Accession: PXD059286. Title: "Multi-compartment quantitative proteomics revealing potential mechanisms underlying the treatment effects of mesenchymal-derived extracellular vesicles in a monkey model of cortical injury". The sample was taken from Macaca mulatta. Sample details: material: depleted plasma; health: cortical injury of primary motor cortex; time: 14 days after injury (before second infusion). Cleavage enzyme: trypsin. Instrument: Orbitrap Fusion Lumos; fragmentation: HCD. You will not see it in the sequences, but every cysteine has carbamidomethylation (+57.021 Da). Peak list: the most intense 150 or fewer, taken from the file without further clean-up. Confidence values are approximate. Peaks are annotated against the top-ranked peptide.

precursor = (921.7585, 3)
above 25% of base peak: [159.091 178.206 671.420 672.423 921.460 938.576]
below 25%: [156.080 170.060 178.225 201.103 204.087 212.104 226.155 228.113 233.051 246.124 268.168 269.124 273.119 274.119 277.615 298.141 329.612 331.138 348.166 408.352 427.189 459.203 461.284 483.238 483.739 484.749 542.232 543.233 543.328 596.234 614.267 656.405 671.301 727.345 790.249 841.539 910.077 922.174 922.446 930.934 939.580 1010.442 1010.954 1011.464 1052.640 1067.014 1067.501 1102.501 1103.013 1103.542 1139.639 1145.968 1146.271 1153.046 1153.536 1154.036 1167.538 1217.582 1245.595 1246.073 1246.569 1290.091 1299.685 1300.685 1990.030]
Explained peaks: 461.28 [y4], 671.42 [y6], 841.54 [y8], 938.58 [y9], 1052.64 [y10], 1139.64 [y11], 1299.69 [y12], 1010.44 [y19^2], 1067.01 [y20^2], 1102.50 [y21^2], 1153.05 [y22^2], 1245.60 [y24^2], 274.12 [b2], 331.14 [b3], 459.20 [b4], 542.23 [b5-18], 614.27 [b6-17], 727.35 [b7-17], 246.12 [a2], 212.10 [int NP], 268.17 [int PGI], 269.12 [int NPG], 273.12 [int SGQ], 159.09 [imm W], 672.42 [y6+i], 939.58 [y9+i], 1300.69 [y12+i]
Top hit: WSGQTAICDN(-17.03)GAGYCSNPGIPIGTRK
Probability: 65%